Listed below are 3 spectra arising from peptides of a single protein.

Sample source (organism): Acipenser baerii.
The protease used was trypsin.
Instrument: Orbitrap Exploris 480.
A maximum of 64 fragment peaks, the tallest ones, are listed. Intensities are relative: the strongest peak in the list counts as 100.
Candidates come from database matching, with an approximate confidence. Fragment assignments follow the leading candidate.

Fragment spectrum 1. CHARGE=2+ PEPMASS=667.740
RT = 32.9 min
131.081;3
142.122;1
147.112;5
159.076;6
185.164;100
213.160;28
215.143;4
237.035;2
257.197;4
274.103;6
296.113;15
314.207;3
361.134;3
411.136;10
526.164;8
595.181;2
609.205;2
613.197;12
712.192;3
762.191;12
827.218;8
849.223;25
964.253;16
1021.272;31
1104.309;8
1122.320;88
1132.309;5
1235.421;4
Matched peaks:
* 131.08 = TG-28 internal
* 147.11 = y(1)
* 159.08 = TG internal
* 185.16 = a(2)
* 213.16 = b(2)
* 237.04 = SC[Methylthio] internal
* 274.10 = TGD internal
* 296.11 = y(2)
* 314.21 = b(3)
* 361.13 = TGDS internal
* 411.14 = y(3)
* 526.16 = y(4)
* 595.18 = y(5)-18
* 609.21 = y(11)-18^2
* 613.20 = y(5)
* 762.19 = y(6)
* 849.22 = y(7)
* 964.25 = y(8)
* 1021.27 = y(9)
* 1104.31 = y(10)-18
* 1122.32 = y(10)
Possible identities:
1. VITGDSC[Methylthio]SDDC[Methylthio]K - 99%

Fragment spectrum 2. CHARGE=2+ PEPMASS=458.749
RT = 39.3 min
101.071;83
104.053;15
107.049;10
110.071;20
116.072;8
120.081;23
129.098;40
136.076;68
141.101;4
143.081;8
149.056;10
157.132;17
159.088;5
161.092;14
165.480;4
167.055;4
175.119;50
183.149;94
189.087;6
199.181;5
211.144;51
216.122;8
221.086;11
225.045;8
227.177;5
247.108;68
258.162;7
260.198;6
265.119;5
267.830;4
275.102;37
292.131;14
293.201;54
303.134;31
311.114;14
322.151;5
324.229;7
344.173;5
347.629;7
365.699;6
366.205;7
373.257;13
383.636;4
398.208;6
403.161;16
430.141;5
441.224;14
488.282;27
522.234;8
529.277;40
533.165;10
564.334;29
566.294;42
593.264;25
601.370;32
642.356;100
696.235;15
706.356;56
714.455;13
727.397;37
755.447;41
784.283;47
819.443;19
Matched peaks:
* 104.05 = M immonium
* 175.12 = y(1)
* 183.15 = a(2)
* 211.14 = b(2)
* 322.15 = y(2)
* 324.23 = b(3)
* 522.23 = y(4)
* 529.28 = y(5)-64
* 593.26 = y(5)
* 642.36 = y(6)-64
* 706.36 = y(6)
* 819.44 = y(7)
Possible identities:
1. PLLAAEM[Oxidation]R - 99%

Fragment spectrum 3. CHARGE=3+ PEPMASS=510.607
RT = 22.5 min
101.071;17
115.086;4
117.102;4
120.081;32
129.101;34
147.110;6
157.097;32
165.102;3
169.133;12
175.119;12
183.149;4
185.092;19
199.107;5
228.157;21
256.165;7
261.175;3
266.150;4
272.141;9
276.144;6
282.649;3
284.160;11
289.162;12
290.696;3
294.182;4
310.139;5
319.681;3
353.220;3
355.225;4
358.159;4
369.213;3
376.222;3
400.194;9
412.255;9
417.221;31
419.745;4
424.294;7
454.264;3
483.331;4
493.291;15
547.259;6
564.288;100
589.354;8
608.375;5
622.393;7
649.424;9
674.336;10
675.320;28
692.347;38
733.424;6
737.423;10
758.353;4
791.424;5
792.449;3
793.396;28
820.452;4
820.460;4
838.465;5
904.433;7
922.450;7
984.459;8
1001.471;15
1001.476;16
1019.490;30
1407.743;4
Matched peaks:
* 101.07 = Q immonium
* 120.08 = F immonium
* 157.10 = a(2)
* 175.12 = y(1)
* 185.09 = b(2)
* 256.17 = b(5)^2
* 266.15 = b(3)-18
* 282.65 = y(4)^2
* 284.16 = b(3)
* 289.16 = y(2)
* 369.21 = b(7)^2
* 400.19 = y(3)-17
* 412.26 = b(4)
* 417.22 = y(3)
* 424.29 = PVKV internal
* 454.26 = KVPE internal
* 547.26 = y(4)-17
* 564.29 = y(4)
* 608.38 = b(6)
* 675.32 = y(5)-17
* 692.35 = y(5)
* 737.42 = b(7)
* 793.40 = y(6)
* 820.46 = b(8)-18
* 838.47 = b(8)
* 904.43 = y(7)-18
* 1001.48 = y(8)-18
* 1019.49 = y(8)
Possible identities:
1. SPVKVPETQFQNR - 99%

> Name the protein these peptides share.
Guanylate cyclase (EOD39_8564, A0A662YZ26, Acipenser ruthenus).